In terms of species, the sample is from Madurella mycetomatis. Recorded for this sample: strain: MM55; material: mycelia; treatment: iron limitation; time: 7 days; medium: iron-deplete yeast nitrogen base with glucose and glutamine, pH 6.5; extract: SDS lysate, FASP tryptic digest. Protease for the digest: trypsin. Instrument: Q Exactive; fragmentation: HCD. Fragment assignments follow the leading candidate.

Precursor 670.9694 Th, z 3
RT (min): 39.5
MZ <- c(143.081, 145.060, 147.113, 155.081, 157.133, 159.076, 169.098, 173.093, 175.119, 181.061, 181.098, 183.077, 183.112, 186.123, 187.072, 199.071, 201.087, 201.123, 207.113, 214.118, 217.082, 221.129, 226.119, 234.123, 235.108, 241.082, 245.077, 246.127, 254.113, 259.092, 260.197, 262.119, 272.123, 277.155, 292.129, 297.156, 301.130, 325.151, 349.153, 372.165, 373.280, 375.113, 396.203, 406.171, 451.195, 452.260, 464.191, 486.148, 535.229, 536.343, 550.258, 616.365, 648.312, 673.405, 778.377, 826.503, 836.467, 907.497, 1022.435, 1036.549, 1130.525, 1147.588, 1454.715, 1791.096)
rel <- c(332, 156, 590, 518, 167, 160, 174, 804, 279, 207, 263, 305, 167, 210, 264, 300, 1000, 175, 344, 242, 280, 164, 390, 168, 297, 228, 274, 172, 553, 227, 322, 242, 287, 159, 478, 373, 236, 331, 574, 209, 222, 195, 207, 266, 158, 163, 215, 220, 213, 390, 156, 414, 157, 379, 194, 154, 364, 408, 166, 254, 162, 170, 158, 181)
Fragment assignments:
m/z 147.11: y_1
m/z 173.09: a_2
m/z 183.08: b_2-H2O
m/z 201.09: b_2
m/z 214.12: internal AAA
m/z 254.11: b_3-H2O
m/z 260.20: y_2
m/z 272.12: b_3
m/z 325.15: b_4-H2O
m/z 372.17: internal AYH
m/z 373.28: y_3
m/z 375.11: internal SGDD
m/z 464.19: internal YHY
m/z 535.23: internal AYHY
m/z 536.34: y_4
m/z 673.41: y_5
m/z 836.47: y_6
m/z 907.50: y_7
m/z 1036.55: y_8
m/z 1147.59: y_9-H2O
Peptide: EAAAESGDDEEAYHYLIK
Confidence: almost certain
Molecular formula: C87H127N21O34
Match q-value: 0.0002
Source protein: Eukaryotic translation initiation factor 3 subunit M (MMYC01_205045, A0A175W2W9)
Protein positions: 280-297
Species: Madurella mycetomatis
Precursor neutral mass: 2009.886 Da
Specificity: one end was not made by the enzyme